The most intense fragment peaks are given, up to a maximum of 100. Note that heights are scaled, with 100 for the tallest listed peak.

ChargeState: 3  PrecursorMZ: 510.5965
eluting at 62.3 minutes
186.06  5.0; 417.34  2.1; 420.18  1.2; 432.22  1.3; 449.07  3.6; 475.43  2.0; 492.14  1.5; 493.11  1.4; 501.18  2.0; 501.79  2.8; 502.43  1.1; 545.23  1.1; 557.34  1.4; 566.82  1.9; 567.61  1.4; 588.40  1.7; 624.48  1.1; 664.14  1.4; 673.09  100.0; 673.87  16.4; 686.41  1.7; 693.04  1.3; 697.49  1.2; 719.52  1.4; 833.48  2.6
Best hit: GKPDVSIFEHC[+57.0215]LK
Confidence: very strong
Runners-up: n/a
Modifications: carbamidomethylation on C11
Chemical formula: C68H108N18O20S
Calculated monoisotopic mass: 1528.7708 Da
Error: -2.0 ppm
Bonds covered: 2 of 12
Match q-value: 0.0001
Protein: Phosphoserine phosphatase (serB, P94512)
Protein's organism: Bacillus subtilis
Observed mass: 1528.768 Da
Assigned peaks:
- y11^2+, 673.09
- b2, 186.06
- y11^3+, 449.07
- y6, 833.48
- y6^2+, 417.34
- b7, 697.49

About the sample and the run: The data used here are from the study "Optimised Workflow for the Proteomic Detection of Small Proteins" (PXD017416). Species of origin: Bacillus subtilis subsp. subtilis str. 168. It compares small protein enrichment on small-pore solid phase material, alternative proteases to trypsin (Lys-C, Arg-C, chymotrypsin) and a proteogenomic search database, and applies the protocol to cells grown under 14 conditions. Conditions of this sample: strain: 168 trp+; material: cells; extract: trypsin digest; method: LTQ Orbitrap Elite, CID. Digestion of the proteins employed trypsin. Spectra were acquired by CID fragmentation. Fragment tolerance: 0.5 m/z.